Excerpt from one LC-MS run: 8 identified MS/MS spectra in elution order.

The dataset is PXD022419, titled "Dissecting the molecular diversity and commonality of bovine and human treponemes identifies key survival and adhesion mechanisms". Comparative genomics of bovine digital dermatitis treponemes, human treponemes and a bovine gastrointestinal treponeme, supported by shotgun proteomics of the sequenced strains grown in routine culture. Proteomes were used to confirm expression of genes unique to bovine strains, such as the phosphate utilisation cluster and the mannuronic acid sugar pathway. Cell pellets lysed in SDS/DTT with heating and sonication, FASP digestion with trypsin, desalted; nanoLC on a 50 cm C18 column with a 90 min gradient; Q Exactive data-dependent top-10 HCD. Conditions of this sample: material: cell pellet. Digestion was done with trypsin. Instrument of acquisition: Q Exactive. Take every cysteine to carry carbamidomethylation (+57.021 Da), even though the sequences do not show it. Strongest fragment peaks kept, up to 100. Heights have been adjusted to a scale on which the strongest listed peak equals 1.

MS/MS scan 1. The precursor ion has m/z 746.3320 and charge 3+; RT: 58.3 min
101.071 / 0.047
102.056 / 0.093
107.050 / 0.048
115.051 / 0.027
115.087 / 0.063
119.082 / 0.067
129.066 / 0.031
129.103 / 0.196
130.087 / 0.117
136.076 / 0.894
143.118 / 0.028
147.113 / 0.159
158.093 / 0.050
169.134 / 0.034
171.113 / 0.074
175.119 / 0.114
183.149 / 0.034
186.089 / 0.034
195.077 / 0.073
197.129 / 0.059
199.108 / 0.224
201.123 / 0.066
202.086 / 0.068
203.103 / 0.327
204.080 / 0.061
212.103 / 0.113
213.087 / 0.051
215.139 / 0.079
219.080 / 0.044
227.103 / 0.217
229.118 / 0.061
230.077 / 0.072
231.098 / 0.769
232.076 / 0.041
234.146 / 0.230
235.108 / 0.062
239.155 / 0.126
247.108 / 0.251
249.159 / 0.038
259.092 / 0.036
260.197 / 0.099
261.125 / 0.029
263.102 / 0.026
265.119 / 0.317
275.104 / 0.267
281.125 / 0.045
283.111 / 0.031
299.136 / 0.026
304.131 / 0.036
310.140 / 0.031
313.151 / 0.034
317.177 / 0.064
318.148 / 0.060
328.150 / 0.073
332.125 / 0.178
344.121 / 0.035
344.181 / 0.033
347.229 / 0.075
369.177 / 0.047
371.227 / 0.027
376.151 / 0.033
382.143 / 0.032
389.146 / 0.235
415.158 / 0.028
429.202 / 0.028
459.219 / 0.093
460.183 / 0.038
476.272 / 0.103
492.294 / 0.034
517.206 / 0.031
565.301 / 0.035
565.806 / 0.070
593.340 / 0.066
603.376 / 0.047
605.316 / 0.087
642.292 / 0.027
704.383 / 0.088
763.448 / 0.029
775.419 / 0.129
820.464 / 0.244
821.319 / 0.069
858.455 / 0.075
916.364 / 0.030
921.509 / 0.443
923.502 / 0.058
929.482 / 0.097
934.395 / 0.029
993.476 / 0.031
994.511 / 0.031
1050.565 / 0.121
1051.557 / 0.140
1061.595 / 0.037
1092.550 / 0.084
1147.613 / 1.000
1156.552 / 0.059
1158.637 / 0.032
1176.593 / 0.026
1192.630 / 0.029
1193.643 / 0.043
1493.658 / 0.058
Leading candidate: EYGGAGGDNLM[+15.9949]YAM[+15.9949]AVEELSK - very strong
Intensity explained: 35%
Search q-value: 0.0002
Precursor neutral mass: 2235.974 Da
Ion assignments: a_1 (102.056) | y_1-H2O (129.103) | y_1-NH3 (130.087) | immonium Y (136.076) | y_1 (147.113) | internal GGA (186.089) | internal GGD (230.077) | y_2 (234.146) | a_2 (265.119) | b_2-H2O (275.104) | internal M[+15.9949]AV (318.148) | b_3-H2O (332.125) | internal GGDN (344.121) | y_6-NH3++ (344.181) | y_3 (347.229) | internal M[+15.9949]YA (382.143) | b_4-H2O (389.146) | b_5-H2O (460.183) | y_4 (476.272) | b_6-H2O (517.206) | y_5 (605.316) | y_6 (704.383) | y_7 (775.419) | b_9 (821.319) | y_8-CH4SO (858.455) | b_10 (934.395) | y_10 (1156.552)
Probable co-eluting peptide: TEIPETGGLTGFIR/2 at m/z 745.90, with y_1 (175.119) | b_2 (231.098) | y_4 (492.294) | y_5 (593.340) | y_7 (763.448) | y_8 (820.464) | y_10 (1050.565) | y_11 (1147.613)

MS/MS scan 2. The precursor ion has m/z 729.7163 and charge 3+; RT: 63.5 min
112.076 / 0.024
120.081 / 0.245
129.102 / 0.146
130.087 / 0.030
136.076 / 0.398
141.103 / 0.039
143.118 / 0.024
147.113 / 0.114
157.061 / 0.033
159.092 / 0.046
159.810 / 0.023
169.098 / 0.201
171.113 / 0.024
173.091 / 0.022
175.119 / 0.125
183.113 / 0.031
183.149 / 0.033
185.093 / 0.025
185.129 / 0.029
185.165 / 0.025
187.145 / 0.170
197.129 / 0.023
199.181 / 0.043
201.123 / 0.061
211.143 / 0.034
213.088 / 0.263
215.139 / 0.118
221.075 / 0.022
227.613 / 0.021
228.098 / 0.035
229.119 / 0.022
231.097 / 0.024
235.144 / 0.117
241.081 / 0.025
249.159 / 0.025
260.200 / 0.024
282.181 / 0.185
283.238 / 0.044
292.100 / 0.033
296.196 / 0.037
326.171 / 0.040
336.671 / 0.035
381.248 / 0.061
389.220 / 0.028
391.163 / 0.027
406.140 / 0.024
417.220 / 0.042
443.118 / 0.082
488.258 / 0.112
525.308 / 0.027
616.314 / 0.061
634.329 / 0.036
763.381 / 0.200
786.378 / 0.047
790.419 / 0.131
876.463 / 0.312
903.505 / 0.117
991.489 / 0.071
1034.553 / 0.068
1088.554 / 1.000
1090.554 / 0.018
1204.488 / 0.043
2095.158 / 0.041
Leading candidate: LTPALVSGM[+15.9949]NVPDIFQAQNR - strong
Intensity explained: 62%
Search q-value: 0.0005
Precursor neutral mass: 2186.127 Da
Ion assignments: immonium F (120.081) | internal PA-CO (141.103) | internal PA (169.098) | y_1 (175.119) | internal PD-CO (185.093) | internal AL (185.129) | a_2 (187.145) | b_2-H2O (197.129) | internal DI-CO (201.123) | internal PD (213.088) | b_2 (215.139) | internal DI (229.119) | internal PAL (282.181) | internal PDI (326.171) | internal PALV (381.248) | internal IFQ (389.220) | internal VSGM[+15.9949] (391.163) | internal SGM[+15.9949]N (406.140) | y_3 (417.220) | y_4 (488.258) | y_5 (616.314) | y_6 (763.381) | y_7 (876.463) | y_8 (991.489) | y_9 (1088.554)

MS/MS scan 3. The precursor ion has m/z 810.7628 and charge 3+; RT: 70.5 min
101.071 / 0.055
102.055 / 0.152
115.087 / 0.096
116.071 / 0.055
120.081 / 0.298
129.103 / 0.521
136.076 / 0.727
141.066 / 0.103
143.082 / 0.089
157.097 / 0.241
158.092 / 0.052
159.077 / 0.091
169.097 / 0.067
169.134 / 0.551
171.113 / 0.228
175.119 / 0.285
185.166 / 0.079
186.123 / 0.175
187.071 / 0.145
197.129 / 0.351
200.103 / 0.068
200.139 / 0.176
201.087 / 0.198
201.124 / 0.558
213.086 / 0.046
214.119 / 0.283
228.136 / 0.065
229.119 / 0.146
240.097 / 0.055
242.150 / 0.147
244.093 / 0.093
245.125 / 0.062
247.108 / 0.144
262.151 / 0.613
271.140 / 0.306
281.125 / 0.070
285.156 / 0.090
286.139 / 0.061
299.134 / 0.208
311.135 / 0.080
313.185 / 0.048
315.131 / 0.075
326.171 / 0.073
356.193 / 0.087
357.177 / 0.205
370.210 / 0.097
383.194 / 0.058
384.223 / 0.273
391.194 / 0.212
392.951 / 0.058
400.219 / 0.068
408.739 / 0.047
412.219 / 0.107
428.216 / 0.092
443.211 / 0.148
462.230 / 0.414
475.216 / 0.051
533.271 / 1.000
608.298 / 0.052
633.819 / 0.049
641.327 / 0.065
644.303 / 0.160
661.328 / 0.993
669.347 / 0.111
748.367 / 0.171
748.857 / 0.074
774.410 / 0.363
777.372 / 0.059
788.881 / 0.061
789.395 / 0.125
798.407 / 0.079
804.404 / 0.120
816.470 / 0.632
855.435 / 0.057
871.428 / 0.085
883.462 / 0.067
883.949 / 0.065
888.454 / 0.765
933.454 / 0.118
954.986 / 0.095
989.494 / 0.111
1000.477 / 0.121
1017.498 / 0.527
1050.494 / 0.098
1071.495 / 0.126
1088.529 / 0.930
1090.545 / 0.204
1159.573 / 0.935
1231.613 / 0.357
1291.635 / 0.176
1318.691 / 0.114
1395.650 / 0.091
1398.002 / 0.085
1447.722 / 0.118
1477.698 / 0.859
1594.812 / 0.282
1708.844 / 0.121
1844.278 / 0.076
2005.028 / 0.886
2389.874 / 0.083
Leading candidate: DIPVPSNLFESTDAKPFILGNR - strong
Intensity explained: 14%
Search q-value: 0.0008
Precursor neutral mass: 2429.267 Da
Ion assignments: immonium E (102.055) | immonium F (120.081) | y_1-NH3 (158.092) | y_1 (175.119) | a_2 (201.124) | b_2 (229.119) | b_3 (326.171) | y_7-NH3++ (400.219) | y_7++ (408.739) | y_14-NH3++ (789.395) | y_7 (816.470) | y_17++ (954.986) | y_12 (1318.691) | y_14 (1594.812)
Probable co-eluting peptide: ADLGAYQNRLEYTVIGVNVAAENLQAAESR/4 at m/z 809.67, with b_2 (187.071) | y_2 (262.151) | b_4 (357.177) | y_3 (391.194) | y_4 (462.230) | y_6 (661.328) | y_7 (774.410) | y_8 (888.454) | y_9 (1017.498) | y_10 (1088.529) | y_11 (1159.573) | y_19 (2005.028)

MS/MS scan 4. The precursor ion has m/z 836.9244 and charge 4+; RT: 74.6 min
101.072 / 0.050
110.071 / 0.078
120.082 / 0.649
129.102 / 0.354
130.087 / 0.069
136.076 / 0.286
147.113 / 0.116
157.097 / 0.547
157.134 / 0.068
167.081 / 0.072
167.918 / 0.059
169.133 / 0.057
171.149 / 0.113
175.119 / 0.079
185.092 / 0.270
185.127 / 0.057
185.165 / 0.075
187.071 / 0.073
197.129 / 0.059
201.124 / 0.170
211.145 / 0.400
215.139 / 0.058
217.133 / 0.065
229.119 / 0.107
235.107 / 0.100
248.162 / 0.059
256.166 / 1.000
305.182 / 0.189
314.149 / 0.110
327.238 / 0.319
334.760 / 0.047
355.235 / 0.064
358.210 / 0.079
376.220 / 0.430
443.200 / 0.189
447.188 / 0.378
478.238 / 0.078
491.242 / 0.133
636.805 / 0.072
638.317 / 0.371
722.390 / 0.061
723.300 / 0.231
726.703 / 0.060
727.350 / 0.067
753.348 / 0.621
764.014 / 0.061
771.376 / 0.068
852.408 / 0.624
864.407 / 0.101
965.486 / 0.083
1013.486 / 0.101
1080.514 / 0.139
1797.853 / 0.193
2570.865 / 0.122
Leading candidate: VGVVPSFDFEPKDHVQLGEALDIVDFDAGTK - strong
Intensity explained: 77%
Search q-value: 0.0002
Precursor neutral mass: 3343.668 Da
Ion assignments: immonium Q (101.072) | immonium H (110.071) | immonium F (120.082) | a_2 (129.102) | y_1-NH3 (130.087) | y_1 (147.113) | b_2 (157.097) | internal AL-CO (157.134) | internal PS-H2O (167.081) | internal VP-CO (169.133) | internal PS (185.092) | internal AL (185.127) | internal GE (187.071) | internal VP (197.129) | internal LD-CO (201.124) | internal LD (229.119) | internal SF (235.107) | y_2 (248.162) | b_3 (256.166) | y_3 (305.182) | a_4 (327.238) | b_4 (355.235) | y_4-H2O (358.210) | y_4 (376.220) | internal PSFD (447.188) | internal PKDH (478.238) | y_5 (491.242) | y_6 (638.317) | internal PSFDFE (723.300) | y_7 (753.348) | y_8 (852.408) | y_9 (965.486) | y_19-NH3++ (1013.486) | y_10 (1080.514)

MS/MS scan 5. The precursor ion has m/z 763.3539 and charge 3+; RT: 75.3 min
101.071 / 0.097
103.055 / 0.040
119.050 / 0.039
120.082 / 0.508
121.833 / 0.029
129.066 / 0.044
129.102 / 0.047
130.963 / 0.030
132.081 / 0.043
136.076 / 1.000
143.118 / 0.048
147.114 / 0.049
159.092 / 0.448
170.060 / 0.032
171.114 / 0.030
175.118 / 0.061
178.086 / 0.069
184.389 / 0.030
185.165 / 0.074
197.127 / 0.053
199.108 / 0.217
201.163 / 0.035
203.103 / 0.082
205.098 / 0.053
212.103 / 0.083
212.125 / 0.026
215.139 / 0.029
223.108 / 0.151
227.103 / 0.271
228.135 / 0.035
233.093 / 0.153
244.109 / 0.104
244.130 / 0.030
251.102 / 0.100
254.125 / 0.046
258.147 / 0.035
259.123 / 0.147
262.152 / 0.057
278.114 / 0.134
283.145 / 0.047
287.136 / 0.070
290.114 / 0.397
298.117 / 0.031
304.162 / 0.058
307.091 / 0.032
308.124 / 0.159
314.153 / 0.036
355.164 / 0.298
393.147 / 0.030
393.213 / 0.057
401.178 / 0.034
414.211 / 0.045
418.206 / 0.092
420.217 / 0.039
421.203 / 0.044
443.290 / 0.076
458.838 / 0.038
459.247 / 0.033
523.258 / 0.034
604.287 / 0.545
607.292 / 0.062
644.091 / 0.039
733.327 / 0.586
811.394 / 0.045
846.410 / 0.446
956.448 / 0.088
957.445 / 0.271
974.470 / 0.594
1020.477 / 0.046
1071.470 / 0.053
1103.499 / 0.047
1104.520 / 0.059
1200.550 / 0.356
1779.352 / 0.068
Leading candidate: YSGLWGFYNPEQLEWNRE - very strong
Intensity explained: 80%
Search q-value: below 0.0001
Precursor neutral mass: 2287.040 Da
Ion assignments: immonium Q (101.071) | immonium F (120.082) | immonium Y (136.076) | internal GL-CO (143.118) | immonium W (159.092) | internal GL (171.114) | internal PE-CO (199.108) | internal GF (205.098) | internal NP (212.103) | a_2 (223.108) | internal PE (227.103) | b_2-H2O (233.093) | internal WG (244.109) | b_2 (251.102) | internal SGL (258.147) | internal YN (278.114) | y_2-NH3 (287.136) | b_3-H2O (290.114) | y_2 (304.162) | b_3 (308.124) | internal PEQ (355.164) | a_4 (393.213) | y_3-NH3 (401.178) | internal GLWG (414.211) | y_3 (418.206) | b_4 (421.203) | y_4 (604.287) | b_5 (607.292) | y_5 (733.327) | y_6 (846.410) | y_7-NH3 (957.445) | y_7 (974.470) | b_9-NH3 (1071.470) | y_8 (1103.499) | y_9 (1200.550)

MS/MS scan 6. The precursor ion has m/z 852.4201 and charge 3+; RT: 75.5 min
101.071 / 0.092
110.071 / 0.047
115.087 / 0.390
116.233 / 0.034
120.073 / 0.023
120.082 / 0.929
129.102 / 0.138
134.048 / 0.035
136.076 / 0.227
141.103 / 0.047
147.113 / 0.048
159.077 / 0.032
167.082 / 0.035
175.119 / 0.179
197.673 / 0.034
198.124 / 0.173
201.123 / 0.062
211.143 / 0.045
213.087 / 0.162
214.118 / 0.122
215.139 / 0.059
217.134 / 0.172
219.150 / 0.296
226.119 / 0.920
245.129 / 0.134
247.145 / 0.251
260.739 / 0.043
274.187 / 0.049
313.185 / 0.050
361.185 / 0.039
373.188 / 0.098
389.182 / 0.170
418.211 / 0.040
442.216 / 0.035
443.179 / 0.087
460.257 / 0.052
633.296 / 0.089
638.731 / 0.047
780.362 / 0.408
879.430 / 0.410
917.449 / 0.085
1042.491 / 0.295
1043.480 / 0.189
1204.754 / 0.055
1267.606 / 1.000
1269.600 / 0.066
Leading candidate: FVVNPDPFPQFPQYVFTNNER - strong
Intensity explained: 78%
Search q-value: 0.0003
Precursor neutral mass: 2554.238 Da
Ion assignments: immonium Q (101.071) | immonium F (120.082) | immonium Y (136.076) | y_1 (175.119) | internal PQ-CO (198.124) | internal PD (213.087) | internal VN (214.118) | internal PF-CO (217.134) | a_2 (219.150) | internal PQ (226.119) | internal PF (245.129) | b_2 (247.145) | internal VVN (313.185) | internal FPQ (373.188) | internal PQY (389.182) | b_4 (460.257) | y_5 (633.296) | y_6 (780.362) | y_7 (879.430) | y_8 (1042.491) | y_10 (1267.606)

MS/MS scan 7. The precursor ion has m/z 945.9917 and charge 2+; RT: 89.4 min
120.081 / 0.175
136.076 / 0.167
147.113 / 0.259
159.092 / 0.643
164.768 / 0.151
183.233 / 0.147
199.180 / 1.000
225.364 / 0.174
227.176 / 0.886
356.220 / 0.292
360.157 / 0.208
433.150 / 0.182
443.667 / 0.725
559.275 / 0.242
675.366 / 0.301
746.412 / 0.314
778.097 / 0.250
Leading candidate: ILEWMDLMLAVQAETK - strong
Intensity explained: 68%
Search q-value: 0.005
Precursor neutral mass: 1889.969 Da
Ion assignments: y_1 (147.113) | immonium W (159.092) | a_2 (199.180) | b_2 (227.176) | b_3 (356.220) | internal MDL (360.157) | y_5-NH3 (559.275) | y_6 (675.366) | y_7 (746.412)

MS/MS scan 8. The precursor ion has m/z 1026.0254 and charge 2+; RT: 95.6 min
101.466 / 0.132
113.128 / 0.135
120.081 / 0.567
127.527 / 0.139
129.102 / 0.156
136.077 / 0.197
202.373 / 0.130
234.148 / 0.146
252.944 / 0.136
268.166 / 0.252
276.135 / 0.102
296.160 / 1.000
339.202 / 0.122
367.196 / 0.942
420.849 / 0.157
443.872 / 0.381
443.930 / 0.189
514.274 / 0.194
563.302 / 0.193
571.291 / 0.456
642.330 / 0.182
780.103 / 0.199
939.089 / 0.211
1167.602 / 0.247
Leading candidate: [-17.0265]-QAIAFGAEIVYENVESLSK - strong
Intensity explained: 71%
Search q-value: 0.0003
Precursor neutral mass: 2050.036 Da
Ion assignments: immonium F (120.081) | y_1-H2O (129.102) | immonium Y (136.077) | y_2 (234.148) | a_3 (268.166) | internal AFG (276.135) | b_3 (296.160) | b_4 (367.196) | b_5 (514.274) | y_5 (563.302) | b_6 (571.291) | b_7 (642.330) | y_10 (1167.602)